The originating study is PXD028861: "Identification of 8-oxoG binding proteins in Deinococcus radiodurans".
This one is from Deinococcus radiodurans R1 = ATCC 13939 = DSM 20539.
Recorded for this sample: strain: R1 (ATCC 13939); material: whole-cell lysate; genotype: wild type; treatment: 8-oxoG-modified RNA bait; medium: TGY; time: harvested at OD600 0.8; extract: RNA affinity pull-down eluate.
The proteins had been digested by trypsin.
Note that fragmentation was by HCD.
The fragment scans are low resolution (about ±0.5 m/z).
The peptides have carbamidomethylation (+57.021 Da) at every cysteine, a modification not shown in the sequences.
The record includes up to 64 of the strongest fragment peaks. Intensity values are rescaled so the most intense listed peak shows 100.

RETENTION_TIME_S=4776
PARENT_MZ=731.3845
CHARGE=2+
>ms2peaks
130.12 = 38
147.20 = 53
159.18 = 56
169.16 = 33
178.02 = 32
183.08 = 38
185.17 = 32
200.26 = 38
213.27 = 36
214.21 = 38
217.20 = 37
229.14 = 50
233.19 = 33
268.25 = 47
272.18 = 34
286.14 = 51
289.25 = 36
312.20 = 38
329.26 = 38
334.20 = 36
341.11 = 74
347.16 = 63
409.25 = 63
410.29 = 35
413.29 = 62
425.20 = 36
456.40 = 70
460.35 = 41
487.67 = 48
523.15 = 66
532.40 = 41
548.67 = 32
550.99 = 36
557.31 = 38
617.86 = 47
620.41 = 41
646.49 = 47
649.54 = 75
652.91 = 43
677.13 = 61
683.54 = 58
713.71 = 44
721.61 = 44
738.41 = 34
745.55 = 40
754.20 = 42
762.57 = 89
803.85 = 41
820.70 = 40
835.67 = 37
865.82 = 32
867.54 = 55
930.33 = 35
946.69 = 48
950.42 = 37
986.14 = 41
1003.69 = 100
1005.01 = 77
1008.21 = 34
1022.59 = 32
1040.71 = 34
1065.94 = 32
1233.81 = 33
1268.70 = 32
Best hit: IDTEGALLCQITK
Reliability: 99%
Mods: only the fixed ones
Elemental formula: C62H108N16O22S
Calculated mass: 1460.7545 Da
Precursor mass error: -0.0 ppm
Backbone bonds with an ion: 6 of 12
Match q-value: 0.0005
Protein: ABC transporter, periplasmic substrate-binding protein, putative (DR_A0135, Q9RZ18)
Protein positions: 97-109
Organism: Deinococcus radiodurans
Peak annotations: 147.20 y1, 229.14 b2, 649.54 y5, 762.57 y6, 946.69 y8, 1003.69 y9, 1233.81 y11